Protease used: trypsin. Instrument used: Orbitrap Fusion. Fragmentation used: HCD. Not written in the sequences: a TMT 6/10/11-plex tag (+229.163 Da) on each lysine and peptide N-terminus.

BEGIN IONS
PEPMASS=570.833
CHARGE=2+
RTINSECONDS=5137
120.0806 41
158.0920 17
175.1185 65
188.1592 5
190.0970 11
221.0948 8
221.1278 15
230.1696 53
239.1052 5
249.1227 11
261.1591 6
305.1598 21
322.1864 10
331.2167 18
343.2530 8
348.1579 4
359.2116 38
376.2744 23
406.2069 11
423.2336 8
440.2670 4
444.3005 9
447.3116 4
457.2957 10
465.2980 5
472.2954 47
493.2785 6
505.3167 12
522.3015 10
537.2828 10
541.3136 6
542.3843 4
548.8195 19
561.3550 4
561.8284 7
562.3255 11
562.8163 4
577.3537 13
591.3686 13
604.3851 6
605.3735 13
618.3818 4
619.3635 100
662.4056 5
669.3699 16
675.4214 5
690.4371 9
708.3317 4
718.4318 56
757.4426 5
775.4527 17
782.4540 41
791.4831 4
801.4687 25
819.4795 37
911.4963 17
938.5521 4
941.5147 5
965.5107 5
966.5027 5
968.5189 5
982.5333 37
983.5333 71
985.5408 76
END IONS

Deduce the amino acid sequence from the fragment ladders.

The precursor ion (m/z 570.833, charge 2+) has a neutral mass of 1139.651 Da.

y ladder as read from the C-terminus, with water plus a proton (19.018) as the base:
y1 175.1185: +156.1007 = R
y2 322.1864: +147.0679 = F
y3 423.2336: +101.0472 = T
y4 522.3015: +99.0679 = V
y5 669.3699: +147.0684 = F
y6 782.4540: +113.0841 = L/I
Whole peptide (MH+) minus the last y ion: 358.20 = E with the terminal +229.16

b ions read from the N-terminal end; the starting point is a proton (1.007):
b1 359.2116: +358.2043 = E with the terminal +229.16
b2 472.2954: +113.0838 = L/I
b3 619.3635: +147.0681 = F
b4 718.4318: +99.0683 = V
b5 819.4795: +101.0477 = T
Gap from the last b ion to MH+ - H2O: 303.17 = a gap consistent with F + R

ELFVTFR, calculated mass 1139.654 Da, is the peptide that was matched. Caveat: nothing in these steps tells L from I.

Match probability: 99%
Labelled peaks: 120.0806 is immonium F; 158.0920 is y1-NH3; 175.1185 is y1; 221.1278 is internal TF-CO; 230.1696 is intact tag; 249.1227 is internal TF; 261.1591 is internal LF; 305.1598 is y2-NH3; 322.1864 is y2; 331.2167 is a1; 359.2116 is b1; 406.2069 is y3-NH3; 423.2336 is y3; 444.3005 is a2; 472.2954 is b2; 522.3015 is y4; 561.8284 is prec-H2O++; 591.3686 is a3; 619.3635 is b3; 669.3699 is y5; 690.4371 is a4; 718.4318 is b4; 782.4540 is y6; 791.4831 is a5; 801.4687 is b5-H2O; 819.4795 is b5